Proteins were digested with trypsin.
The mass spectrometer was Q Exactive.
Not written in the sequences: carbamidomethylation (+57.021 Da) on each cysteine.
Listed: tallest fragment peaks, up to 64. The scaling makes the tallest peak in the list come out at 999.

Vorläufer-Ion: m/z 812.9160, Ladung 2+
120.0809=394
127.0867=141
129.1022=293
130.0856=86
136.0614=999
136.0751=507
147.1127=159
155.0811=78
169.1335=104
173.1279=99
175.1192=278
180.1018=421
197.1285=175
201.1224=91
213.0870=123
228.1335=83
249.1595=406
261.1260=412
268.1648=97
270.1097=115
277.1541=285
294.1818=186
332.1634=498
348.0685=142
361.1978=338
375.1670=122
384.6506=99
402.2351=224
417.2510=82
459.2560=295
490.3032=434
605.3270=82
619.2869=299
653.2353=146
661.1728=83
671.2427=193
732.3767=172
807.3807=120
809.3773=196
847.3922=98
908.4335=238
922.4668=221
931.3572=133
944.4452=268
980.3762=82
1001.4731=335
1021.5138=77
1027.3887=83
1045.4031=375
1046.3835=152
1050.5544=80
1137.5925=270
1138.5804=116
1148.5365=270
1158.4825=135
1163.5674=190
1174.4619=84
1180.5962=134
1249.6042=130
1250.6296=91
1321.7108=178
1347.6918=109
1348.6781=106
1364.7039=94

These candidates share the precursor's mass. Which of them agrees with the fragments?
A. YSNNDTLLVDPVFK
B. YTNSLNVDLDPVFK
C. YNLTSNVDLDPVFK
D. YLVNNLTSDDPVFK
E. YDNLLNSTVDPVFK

Choice D, YLVNNLTSDDPVFK. Matching the b and y ions to the spectrum gives 4 for A, 4 for B, 5 for C, 10 for D and 4 for E.

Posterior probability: 0.99
Assignments: Imm-F at 120.08 | y1-H2O at 129.10 | y1-NH3 at 130.09 | Imm-Y at 136.08 | y1 at 147.11 | a2 at 249.16 | b2 at 277.15 | y2 at 294.18 | y4 at 490.30 | y5 at 605.33 | y7 at 807.38 | y8 at 908.43 | y9 at 1021.51 | y11 at 1249.60 | y12 at 1348.68
Likely also present: EMHGESPYNIMFGPDICGPGTK/3 at m/z 813.03, with y4 at 402.24 | y5 at 459.26 | y6 at 619.29 | b6 at 671.24 | y8 at 847.39 | b8 at 931.36 | y9 at 944.45 | y10 at 1001.47 | b9 at 1045.40 | y11 at 1148.54 | b10 at 1158.48